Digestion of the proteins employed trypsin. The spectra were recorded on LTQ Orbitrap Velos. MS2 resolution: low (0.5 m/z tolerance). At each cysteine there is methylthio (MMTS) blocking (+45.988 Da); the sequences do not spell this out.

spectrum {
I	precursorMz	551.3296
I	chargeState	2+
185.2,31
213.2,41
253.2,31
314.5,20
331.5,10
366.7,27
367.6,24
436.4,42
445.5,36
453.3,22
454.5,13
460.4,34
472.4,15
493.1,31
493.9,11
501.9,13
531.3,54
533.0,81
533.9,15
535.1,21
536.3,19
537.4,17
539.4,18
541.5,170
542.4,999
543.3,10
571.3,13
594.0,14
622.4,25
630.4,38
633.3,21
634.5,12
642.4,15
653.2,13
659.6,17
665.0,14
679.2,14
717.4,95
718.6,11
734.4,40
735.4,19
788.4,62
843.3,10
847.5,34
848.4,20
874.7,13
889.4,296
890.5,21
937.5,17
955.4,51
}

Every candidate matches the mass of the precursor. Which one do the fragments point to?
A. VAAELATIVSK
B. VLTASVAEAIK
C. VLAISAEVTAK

B. Looking at matched b and y ions, we get 3 for A, 15 for B and 5 for C.

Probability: 99%
What each peak is:
460.4 y4
531.3 y5
630.4 y6
717.4 y7
788.4 y8
889.4 y9
445.5 y9 2+
213.2 b2
955.4 b10
185.2 a2
542.4 precursor-H2O 2+
718.6 y7 13C
890.5 y9 13C